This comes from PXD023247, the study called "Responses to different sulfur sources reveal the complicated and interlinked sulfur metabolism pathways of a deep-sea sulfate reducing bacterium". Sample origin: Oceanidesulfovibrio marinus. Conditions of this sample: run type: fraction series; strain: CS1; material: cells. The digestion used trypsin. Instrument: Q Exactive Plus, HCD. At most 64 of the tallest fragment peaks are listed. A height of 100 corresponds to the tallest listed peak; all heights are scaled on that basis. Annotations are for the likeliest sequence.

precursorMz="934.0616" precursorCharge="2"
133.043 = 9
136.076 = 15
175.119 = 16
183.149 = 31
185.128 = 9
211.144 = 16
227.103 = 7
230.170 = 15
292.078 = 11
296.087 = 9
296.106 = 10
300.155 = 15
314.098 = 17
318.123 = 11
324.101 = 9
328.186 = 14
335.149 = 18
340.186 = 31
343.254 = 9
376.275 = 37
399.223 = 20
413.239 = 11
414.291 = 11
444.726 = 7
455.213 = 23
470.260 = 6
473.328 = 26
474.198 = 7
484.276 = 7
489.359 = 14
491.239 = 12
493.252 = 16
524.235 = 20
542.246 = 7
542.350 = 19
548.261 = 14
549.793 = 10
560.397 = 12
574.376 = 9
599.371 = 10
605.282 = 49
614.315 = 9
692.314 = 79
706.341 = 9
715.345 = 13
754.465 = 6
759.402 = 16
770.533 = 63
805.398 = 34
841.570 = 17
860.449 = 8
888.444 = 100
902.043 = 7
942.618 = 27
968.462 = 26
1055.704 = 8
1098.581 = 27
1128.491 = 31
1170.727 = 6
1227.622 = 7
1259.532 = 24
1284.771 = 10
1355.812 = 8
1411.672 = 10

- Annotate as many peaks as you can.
  y5 770.533, y1 376.275, y7 942.618, b4 399.223, y6 841.570, whole tag 230.170, int(DLA) 300.155, b3 328.186, y2 489.359, y3 560.397, int(DLAL) 413.239, y10 1284.771, y11 1355.812, y8 1055.704, y9 1170.727

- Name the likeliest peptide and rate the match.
  #1 VDLALANDITAPLAIK(tmt) [near certain]